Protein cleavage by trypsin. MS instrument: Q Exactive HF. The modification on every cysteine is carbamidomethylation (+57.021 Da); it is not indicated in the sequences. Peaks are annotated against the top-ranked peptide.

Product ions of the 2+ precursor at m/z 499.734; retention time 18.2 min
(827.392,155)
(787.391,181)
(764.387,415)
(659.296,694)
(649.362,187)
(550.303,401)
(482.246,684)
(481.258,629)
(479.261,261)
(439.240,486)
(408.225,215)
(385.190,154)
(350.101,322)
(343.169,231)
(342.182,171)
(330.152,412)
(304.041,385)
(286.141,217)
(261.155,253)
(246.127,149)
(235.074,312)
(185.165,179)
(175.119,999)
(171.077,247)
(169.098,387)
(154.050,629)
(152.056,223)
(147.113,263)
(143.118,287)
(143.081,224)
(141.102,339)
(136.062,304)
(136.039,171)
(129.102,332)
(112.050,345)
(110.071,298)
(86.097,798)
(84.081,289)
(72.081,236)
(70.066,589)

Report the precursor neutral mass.
The calculation (m/z − 1.00728) × 2 returns 997.453 Da.

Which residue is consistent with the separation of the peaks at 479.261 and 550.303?
Delta = 71.042; match: alanine (A) (residue mass 71.037).

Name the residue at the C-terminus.
K = lysine.

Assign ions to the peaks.
147.11 -> y1+ | 261.16 -> y2+ | 408.23 -> y3+ | 479.26 -> y4+ | 550.30 -> y5+ | 649.36 -> y6+ | 764.39 -> y7+ | 235.07 -> b2+ | 350.10 -> b3+ | 129.10 -> y1-H2O+ | 171.08 -> b2-CH4SO+ | 286.14 -> int. DVA | 72.08 -> immonium V | 84.08 -> immonium K-NH3

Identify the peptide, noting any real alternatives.
- SM(+15.99)DVAAFNK | 99%

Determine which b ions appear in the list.
b2 and b3.

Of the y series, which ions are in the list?
y1, y2, y3, y4, y5, y6 and y7.